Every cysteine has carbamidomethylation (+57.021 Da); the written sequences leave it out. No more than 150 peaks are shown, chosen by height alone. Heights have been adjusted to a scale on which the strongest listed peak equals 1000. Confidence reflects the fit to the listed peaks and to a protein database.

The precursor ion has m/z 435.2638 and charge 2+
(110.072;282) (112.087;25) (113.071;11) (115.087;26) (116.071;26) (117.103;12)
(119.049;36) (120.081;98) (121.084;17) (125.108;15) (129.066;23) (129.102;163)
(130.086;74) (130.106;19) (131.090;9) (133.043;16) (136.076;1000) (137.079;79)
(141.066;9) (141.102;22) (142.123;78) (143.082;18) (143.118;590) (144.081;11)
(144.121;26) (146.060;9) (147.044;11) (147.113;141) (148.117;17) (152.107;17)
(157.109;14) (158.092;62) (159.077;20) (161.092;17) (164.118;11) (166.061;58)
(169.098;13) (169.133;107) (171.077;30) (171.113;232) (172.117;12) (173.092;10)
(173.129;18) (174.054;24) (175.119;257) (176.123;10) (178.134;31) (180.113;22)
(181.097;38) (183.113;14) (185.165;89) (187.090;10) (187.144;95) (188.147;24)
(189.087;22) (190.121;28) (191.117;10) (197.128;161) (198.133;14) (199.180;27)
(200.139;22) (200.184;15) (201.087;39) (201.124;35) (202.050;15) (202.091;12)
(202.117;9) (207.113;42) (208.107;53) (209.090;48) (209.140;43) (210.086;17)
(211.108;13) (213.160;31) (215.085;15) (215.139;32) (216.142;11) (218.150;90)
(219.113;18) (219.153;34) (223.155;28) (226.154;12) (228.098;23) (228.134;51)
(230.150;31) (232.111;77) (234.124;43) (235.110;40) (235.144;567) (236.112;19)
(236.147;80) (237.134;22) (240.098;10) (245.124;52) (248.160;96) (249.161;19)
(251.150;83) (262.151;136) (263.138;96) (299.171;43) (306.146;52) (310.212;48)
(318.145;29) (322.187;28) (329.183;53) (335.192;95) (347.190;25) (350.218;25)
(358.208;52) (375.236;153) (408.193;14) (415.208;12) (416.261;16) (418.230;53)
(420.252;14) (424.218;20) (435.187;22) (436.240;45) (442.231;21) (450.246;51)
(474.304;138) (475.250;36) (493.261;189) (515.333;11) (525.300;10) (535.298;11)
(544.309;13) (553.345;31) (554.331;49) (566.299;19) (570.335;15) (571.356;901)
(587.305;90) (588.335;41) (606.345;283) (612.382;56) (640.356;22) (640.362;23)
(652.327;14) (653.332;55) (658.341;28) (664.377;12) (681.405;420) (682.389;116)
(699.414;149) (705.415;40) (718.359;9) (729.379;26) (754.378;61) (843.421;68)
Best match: AVQPVLSR
Assignment confidence: fairly high
Other possibilities: n/a
Molecular formula: C38H68N12O11
Theoretical neutral mass: 868.5131 Da
Error: -0.0 ppm
Share of listed intensity explained: 34%
Cleavages seen: 6 of 7
Taxon: Spodoptera frugiperda
Peak annotations:
- 175.119: y1
- 262.151: y2
- 375.236: y3
- 474.304: y4
- 571.356: y5
- 699.414: y6
- 171.113: b2
- 299.171: b3
- 157.109: y1-H2O
- 158.092: y1-NH3
- 245.124: y2-NH3
- 358.208: y3-NH3
- 553.345: y5-H2O
- 554.331: y5-NH3
- 681.405: y6-H2O
- 682.389: y6-NH3
- 143.118: a2
- 310.212: int(PVL)
- 112.087: imm. R-NH3
- 144.121: a2 iso1
- 172.117: b2 iso1
- 176.123: y1 iso1

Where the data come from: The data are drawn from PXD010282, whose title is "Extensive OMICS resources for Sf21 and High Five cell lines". The study covers Spodoptera frugiperda and Trichoplusia ni. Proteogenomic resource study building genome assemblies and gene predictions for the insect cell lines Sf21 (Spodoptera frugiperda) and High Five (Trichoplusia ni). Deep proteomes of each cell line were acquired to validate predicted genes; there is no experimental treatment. The peptides come from proteins digested with trypsin. Note that fragments of known charge are reported as if singly charged.